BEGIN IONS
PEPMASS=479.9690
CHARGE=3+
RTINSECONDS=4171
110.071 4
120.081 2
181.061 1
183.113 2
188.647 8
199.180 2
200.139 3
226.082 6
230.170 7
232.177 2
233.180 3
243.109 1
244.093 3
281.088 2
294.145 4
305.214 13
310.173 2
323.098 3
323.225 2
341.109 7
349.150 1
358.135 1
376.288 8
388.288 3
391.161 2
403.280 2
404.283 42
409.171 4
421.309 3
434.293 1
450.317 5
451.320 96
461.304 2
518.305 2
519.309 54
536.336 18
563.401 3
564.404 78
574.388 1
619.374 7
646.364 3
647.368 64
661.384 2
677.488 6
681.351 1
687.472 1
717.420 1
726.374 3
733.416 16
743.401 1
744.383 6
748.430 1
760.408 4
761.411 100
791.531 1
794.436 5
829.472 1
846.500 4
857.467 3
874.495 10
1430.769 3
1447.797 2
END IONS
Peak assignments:
- 243.109: int(QN)
- 244.093: int(DQ)
- 305.214: whole tag
- 358.135: int(DQN)
- 376.288: a1
- 404.283: b1
- 434.293: y1-NH3
- 451.320: y1
- 519.309: b2
- 564.404: y2
- 619.374: a3
- 647.368: b3
- 677.488: y3
- 733.416: a4
- 743.401: b4-H2O
- 744.383: b4-NH3
- 761.411: b4
- 791.531: y4
- 846.500: a5
- 857.467: b5-NH3
- 874.495: b5
Candidate: [TMTpro]-VDQNLLK[TMTpro]
Match confidence: firm, 99%
Mods: a TMTpro tag on the N-terminus and a TMTpro tag on K7; Elemental formula: C52[13C]14H114N12[15N]4O18; Calculated mass: 1436.8848 Da; Precursor error: +0.3 ppm; Bonds covered: 6 of 6; Source protein: Thimet oligopeptidase (Thop1, P24155); Taxon: Rattus norvegicus; Measured neutral mass: 1436.885 Da; Residues whose order the peaks leave open: none

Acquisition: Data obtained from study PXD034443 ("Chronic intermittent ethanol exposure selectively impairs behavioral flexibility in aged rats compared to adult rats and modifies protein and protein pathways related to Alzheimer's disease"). Origin (species): Rattus norvegicus. Conditions of this sample: material: hippocampus; time: young adult (8 weeks old at start); tmt mix: ethanol gavage and water gavage rats; fraction: 7. The digest was prepared with trypsin. Measured on Q Exactive HF.